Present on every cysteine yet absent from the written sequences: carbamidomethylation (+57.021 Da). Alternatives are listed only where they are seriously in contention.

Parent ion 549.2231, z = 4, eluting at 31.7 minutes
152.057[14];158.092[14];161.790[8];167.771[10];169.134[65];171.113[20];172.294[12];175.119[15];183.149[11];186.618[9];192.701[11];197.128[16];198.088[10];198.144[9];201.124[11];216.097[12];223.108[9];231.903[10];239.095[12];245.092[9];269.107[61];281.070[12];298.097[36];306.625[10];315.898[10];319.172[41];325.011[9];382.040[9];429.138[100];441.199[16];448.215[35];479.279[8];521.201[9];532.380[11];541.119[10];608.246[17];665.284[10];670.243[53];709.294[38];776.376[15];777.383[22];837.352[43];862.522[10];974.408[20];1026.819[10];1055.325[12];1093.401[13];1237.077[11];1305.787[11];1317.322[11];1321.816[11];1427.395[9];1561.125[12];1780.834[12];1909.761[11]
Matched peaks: 175.119 y1 +R, 319.172 y3 +SG, 448.215 y4 +E, 608.246 y5 +C, 709.294 y6 +T, 837.352 y7 +Q, 974.408 y8 +H, 269.107 b2 +MH, 429.138 b3 +C, 670.243 b6 +PSG, 158.092 y1-NH3, 216.097 y4-NH3++, 298.097 internal HC
Shortlist:
#1 MHCPSGVQYCHQTCESGR (prob. 0.99)
Chemical formula: C86H132N30O30S4
Calculated mass: 2192.8608 Da
Precursor error: +1.1 ppm
Intensity explained: 48%
Bond coverage: 10 of 17
Precursor neutral mass: 2192.863 Da
Stretches of unproven order: M1-H2, P4-G6, V7-C10, S16-G17

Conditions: Protein digestion was performed with trypsin. Instrument: Q Exactive.